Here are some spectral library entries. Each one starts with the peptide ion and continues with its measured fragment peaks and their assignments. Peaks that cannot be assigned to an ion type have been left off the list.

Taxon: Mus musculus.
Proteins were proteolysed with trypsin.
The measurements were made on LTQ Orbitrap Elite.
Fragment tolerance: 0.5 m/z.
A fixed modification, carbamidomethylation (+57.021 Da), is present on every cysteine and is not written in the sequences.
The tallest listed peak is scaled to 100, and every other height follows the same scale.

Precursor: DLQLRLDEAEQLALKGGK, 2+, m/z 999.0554
-----
942.0, 100 y17(2+)
854.6, 36 b7
1609.0, 36 b14
897.9, 25 b16(2+)
1495.9, 24 b13
983.7, 23 b8
1143.7, 22 y11
990.3, 22 precursor-18(2+)
1183.7, 20 b10
1610.0, 20 b14 iso1
1424.9, 18 b12
855.5, 16 b7 iso1
1497.0, 16 b13 iso1
748.8, 14 b13(2+)
1311.8, 13 b11
1426.0, 10 b12 iso1
1184.7, 10 b10 iso1
389.2, 9 y4
926.1, 9 b17(2+)
739.7, 8 b6
502.3, 8 y5
1144.7, 8 y11 iso1
592.5, 8 b10(2+)
1312.7, 7 b11 iso1
814.5, 7 y8
626.6, 7 b5
1125.8, 7 y11-18
1014.7, 6 y10
943.6, 5 y9
1054.6, 5 b9
955.7, 5 a8
-----
Chance of being right: 0.99